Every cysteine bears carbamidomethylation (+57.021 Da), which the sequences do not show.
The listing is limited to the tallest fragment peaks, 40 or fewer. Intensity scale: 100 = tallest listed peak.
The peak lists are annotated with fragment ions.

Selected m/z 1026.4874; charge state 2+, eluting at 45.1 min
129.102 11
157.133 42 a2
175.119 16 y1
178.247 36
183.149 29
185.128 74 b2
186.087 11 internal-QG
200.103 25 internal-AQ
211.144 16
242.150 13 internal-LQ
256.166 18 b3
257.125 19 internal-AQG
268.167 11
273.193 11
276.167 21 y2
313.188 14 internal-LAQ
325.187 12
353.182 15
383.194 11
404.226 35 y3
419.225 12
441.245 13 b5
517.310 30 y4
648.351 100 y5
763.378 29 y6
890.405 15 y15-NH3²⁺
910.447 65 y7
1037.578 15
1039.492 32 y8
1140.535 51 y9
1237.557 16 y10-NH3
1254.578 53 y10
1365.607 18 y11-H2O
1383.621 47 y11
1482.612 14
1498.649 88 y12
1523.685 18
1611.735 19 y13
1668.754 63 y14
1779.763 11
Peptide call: ALAQGLDENTEFDMLQTR - high, 99%
Mods: none
Monoisotopic mass: 2050.9630 Da
Error: -1.3 ppm
Share of listed intensity explained: 81%
Backbone bonds with an ion: 16 of 17
Neutral mass: 2050.960 Da
Stretches of unproven order: A1-L2

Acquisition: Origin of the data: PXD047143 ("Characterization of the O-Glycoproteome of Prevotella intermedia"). Sampled organism(s): Prevotella intermedia ATCC 25611 = DSM 20706. Sample conditions: strain: ATCC 25611. Digestion: trypsin. Which instrument? Orbitrap Fusion Lumos.